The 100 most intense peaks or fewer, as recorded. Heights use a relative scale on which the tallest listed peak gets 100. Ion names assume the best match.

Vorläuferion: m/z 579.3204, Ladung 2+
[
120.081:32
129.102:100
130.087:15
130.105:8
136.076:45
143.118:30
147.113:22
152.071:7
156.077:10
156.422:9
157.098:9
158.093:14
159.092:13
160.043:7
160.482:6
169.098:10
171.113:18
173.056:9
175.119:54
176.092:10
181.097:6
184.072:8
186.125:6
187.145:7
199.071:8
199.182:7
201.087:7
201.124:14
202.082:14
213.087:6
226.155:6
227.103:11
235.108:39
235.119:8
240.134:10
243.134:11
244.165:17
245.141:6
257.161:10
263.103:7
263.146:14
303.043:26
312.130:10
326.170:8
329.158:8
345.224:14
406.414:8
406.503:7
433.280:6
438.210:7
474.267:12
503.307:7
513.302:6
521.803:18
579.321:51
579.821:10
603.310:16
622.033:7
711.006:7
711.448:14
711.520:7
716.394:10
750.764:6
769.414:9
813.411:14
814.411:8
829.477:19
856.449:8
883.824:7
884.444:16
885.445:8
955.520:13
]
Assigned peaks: 158.093 (y1-NH3); 173.056 (b2); 175.119 (y1); 257.161 (y2-NH3); 312.130 (b3-NH3); 329.158 (b3); 345.224 (y3); 474.267 (y4); 521.803 (y9++); 579.321 (p++); 579.821 (p++ isotope); 603.310 (y5); 716.394 (y6); 813.411 (b7); 814.411 (b7 isotope); 829.477 (y7); 856.449 (a8); 884.444 (b8); 885.445 (b8 isotope)
Peptide candidates:
- DGRLLEEAVR, probability 0.99
Elemental formula: C48H84N16O17 | Calculated monoisotopic mass: 1156.6200 Da | Error: +5.4 ppm | Explained intensity: 30% | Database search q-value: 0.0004 | Order not fixed by the main ion series: none

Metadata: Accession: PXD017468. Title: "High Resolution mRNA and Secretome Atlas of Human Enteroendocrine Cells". Sample origin: Homo sapiens. Sample conditions: material: organoid conditioned medium; treatment: forskolin; dose: 10 µM; time: 24 h secretion after 5 days differentiation; extract: 10 kDa filtrate, endogenous peptides. Peptides were produced with trypsin as the protease. Acquisition details: instrument Q Exactive HF, fragmentation HCD.